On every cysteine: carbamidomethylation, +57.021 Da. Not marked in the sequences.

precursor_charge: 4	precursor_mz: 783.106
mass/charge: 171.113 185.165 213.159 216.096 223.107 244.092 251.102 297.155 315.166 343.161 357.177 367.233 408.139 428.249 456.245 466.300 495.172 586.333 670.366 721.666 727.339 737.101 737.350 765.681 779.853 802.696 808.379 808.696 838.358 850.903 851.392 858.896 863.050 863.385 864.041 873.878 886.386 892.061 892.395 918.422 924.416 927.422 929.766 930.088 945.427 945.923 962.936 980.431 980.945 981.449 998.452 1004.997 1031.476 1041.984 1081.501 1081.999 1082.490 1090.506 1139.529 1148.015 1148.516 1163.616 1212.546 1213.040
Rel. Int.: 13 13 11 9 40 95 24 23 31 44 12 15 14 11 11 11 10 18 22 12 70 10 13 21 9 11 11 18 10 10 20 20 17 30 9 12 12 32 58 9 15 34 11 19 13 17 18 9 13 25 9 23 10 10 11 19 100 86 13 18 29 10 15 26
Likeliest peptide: GDAVLSYEDPSAAHSAGGFFNNHDFRGYK (99%)
PTMs: none | Molecular formula: C139H193N39O45 | Calculated monoisotopic mass: 3128.4013 Da | Intensity explained: 64% | Bonds covered: 12 of 28 | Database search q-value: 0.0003 | Measured neutral mass: 3128.395 Da | Residues the ladder does not order: G1-A3, S11-A12, S15-D24, F25-K29
Labelled peaks: 171.113 -> internal AV, 185.165 -> internal VL-CO, 213.159 -> internal VL, 216.096 -> a3+, 223.107 -> internal SY-CO, 244.092 -> b3+, 251.102 -> internal SY, 315.166 -> a4+, 343.161 -> b4+, 408.139 -> internal YED, 428.249 -> a5+, 456.245 -> b5+, 495.172 -> internal SYED, 670.366 -> y5+, 727.339 -> y20+++, 765.681 -> y21+++, 808.696 -> y22+++, 858.896 -> y15++, 863.050 -> y23+++, 863.385 -> y23+++ iso1, 892.061 -> y24+++, 892.395 -> y24+++ iso1, 918.422 -> y16-H2O++, 927.422 -> y16++, 962.936 -> y17++, 1041.984 -> y19++, 1081.501 -> y20-H2O++, 1081.999 -> y20-NH3++, 1090.506 -> y20++, 1148.015 -> y21++, 1148.516 -> y21++ iso1, 1212.546 -> y22++, 1213.040 -> y22++ iso1

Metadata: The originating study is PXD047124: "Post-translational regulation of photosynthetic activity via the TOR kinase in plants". The sample is from Nicotiana benthamiana. The sample: material: leaf; treatment: vehicle (DMSO). The digestion used trypsin. Fragmentation by HCD; spectra measured on Q Exactive.